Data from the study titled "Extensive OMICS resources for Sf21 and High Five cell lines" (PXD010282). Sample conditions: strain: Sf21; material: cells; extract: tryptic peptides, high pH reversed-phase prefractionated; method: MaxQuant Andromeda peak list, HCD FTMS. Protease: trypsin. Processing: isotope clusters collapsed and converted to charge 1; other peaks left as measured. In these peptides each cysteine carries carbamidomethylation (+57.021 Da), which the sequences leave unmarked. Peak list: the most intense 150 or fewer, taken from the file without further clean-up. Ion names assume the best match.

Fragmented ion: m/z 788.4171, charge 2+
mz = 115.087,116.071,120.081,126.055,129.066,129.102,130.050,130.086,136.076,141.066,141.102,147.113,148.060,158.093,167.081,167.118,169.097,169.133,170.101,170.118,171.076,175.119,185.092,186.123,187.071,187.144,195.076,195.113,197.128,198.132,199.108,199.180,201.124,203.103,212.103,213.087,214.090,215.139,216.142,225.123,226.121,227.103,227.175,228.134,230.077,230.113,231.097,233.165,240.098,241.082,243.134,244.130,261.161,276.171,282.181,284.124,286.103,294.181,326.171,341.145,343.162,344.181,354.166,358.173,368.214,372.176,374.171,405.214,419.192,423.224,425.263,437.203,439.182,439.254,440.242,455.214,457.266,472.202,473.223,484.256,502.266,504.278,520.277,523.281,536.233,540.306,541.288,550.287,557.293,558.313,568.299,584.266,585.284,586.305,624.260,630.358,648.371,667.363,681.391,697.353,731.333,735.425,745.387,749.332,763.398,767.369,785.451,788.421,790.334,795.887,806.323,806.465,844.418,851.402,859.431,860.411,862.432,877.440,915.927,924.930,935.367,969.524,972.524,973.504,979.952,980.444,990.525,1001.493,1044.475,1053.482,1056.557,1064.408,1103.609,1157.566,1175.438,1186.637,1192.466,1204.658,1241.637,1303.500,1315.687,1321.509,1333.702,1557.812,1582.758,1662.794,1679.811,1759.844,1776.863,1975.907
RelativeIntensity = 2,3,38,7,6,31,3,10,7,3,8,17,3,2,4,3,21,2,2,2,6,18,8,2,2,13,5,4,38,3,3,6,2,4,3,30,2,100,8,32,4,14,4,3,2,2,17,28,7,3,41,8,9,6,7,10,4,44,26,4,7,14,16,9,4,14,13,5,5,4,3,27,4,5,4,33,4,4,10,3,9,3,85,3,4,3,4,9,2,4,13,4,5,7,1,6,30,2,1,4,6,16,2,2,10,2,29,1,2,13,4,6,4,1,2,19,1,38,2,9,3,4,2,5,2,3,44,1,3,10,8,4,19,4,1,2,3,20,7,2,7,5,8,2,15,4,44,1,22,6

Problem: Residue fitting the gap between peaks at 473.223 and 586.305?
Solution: A difference of 113.082 is observed; it matches leucine or isoleucine (L/I), residue mass 113.084.

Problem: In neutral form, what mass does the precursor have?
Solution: 1574.820 Da; that is (m/z − 1.00728) times 2.

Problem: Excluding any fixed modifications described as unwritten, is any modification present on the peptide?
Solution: The answer is no.

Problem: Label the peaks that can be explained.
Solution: 147.113 is y(1) +K, 294.181 is y(2) +F, 423.224 is y(3) +E, 520.277 is y(4) +P, 648.371 is y(5) +K, 763.398 is y(6) +D, 877.440 is y(7) +N, 990.525 is y(8) +I, 1103.609 is y(9) +L, 1204.658 is y(10) +T, 1333.702 is y(11) +E, 243.134 is b(2) +EL, 372.176 is b(3) +E, 473.223 is b(4) +T, 586.305 is b(5) +L, 1056.557 is b(9), 129.102 is y(1)-H2O, 130.086 is y(1)-NH3, 276.171 is y(2)-H2O, 405.214 is y(3)-H2O, 502.266 is y(4)-H2O, 630.358 is y(5)-H2O, 745.387 is y(6)-H2O, 859.431 is y(7)-H2O, 860.411 is y(7)-NH3, 973.504 is y(8)-NH3, 1186.637 is y(10)-H2O, 1315.687 is y(11)-H2O, 225.123 is b(2)-H2O, 354.166 is b(3)-H2O, 455.214 is b(4)-H2O, 568.299 is b(5)-H2O, 215.139 is a(2), 344.181 is a(3), 558.313 is a(5), 788.421 is prec^2, 199.108 is int(PE-CO), 199.180 is int(LI-CO), 203.103 is int(ET-CO), 213.087 is int(ET-H2O), 227.103 is int(PE), 227.175 is int(LI), 228.134 is int(IN), 230.077 is int(ND), 231.097 is int(ET), 244.130 is int(DK), 343.162 is int(IND), 358.173 is int(NDK), 374.171 is int(PEF), 457.266 is int(LETL), 120.081 is imm. F, 214.090 is int(ET-H2O)+i, 216.142 is a(2)+i

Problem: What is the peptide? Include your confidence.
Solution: ELETLINDKPEFK [0.99]

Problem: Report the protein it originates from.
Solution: N-like protein (A0A2L1K0W3, Spodoptera frugiperda), residues 216 to 228 (not unique: other genes encoding it, 2).

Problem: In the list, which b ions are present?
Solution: b2, b3, b4, b5 and b9.